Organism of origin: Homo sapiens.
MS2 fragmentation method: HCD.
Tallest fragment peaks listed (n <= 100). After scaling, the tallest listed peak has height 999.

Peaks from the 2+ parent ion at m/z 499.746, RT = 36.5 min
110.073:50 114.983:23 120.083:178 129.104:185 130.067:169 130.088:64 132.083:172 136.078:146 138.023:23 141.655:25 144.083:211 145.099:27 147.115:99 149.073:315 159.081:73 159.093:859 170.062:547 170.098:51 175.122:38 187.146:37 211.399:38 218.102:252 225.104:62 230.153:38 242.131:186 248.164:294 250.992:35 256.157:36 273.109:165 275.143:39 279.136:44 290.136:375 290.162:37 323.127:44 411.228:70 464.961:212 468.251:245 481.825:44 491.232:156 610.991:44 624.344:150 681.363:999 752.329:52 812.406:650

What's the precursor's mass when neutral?
997.477 Da; that is (m/z − 1.00728) times 2.

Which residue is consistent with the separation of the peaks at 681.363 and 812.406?
The step is 131.043; methionine (M) has residue mass 131.040 and matches it.

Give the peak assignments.
147.115 (y1), 248.164 (y2), 411.228 (y3), 468.251 (y4), 624.344 (y6), 681.363 (y7), 812.406 (y8), 129.104 (y1-H2O), 130.088 (y1-NH3), 230.153 (y2-H2O), 290.136 (a2), 491.232 (precursor-NH3²⁺), 136.078 (imm Y), 159.093 (imm W)

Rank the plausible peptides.
1. WMGGVGYTK, probability 99%